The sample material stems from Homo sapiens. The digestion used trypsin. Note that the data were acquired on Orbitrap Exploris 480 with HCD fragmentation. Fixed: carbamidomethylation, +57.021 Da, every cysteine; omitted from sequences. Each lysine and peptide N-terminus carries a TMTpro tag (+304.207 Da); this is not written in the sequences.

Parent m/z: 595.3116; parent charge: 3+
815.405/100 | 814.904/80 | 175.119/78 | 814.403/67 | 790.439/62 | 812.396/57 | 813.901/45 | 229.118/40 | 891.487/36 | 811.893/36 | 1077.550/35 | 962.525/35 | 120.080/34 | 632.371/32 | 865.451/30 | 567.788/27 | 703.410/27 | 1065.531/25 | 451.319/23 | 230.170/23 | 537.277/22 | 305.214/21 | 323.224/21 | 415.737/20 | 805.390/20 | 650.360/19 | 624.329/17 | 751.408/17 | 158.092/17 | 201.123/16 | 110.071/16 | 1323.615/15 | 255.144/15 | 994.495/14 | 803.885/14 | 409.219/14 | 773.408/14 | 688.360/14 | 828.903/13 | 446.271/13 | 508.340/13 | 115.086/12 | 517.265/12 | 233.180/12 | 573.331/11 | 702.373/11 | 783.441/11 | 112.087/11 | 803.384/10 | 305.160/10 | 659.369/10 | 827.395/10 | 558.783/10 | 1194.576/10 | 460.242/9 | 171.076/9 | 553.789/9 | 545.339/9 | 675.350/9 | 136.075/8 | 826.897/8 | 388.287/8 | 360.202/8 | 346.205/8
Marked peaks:
y1	175.119
y3	409.219
y4	537.277
y5	650.360
y6	751.408
y7	865.451
y8	994.495
y9	1065.531
y10	1194.576
y11	1323.615
b3 2+	360.202
b4	790.439
b5 2+	460.242
b6 2+	517.265
b7 2+	567.788
b8 2+	624.329
b9 2+	688.360
y1-NH3	158.092
y2-NH3	305.160
b2-NH3	573.331
b3-NH3	702.373
b4-NH3	773.408
b7-H2O 2+	558.783
imm R-NH3	112.087
imm F	120.080
intact tag	305.214
ID: REEAENTLQSFR - confident
PTMs: only the fixed ones
Formula: C69[13C]7H123N21[15N]2O26
Error: -3.1 ppm
Matched intensity: 36%
Source protein: Vimentin (VIM, P08670)
Residues: 196-207
Precursor neutral mass: 1782.913 Da
Termini: one end was not made by the enzyme
Residues the ladder does not order: S10-F11